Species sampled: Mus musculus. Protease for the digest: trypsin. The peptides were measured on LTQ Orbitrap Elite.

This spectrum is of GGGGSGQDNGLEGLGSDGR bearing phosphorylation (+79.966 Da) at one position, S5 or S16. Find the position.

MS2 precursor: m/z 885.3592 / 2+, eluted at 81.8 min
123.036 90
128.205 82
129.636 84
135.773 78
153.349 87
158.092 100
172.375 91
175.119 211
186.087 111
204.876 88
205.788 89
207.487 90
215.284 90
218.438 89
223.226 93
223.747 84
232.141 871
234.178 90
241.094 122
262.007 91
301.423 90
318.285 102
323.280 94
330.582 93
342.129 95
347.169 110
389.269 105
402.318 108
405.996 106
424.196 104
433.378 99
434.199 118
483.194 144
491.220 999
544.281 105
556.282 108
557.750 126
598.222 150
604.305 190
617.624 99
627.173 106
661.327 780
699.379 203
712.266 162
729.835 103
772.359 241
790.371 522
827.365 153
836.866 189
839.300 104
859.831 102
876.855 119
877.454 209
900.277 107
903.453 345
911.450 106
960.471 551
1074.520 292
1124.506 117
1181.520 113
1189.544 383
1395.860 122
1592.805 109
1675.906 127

Result: site S5, GGGGS(ph)GQDNGLEGLGSDGR. S5 fits y5+ at 491.220, y7+ at 661.327 and y10+ at 960.471; the alternative, S16, fails to.

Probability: 99%
Ion assignments:
491.220  y5+
232.141  y2+
661.327  y7+
960.471  y10+
790.371  y8+
1189.544  y12+
903.453  y9+
1074.520  y11+
772.359  y8-H2O+
175.119  y1+
604.305  y6+
712.266  b9-H3PO4+
598.222  b8-H3PO4+
483.194  b7-H3PO4+
434.199  y4+
1181.520  b14-H3PO4+
186.087  int(GQ)
347.169  y3+
158.092  y1-NH3+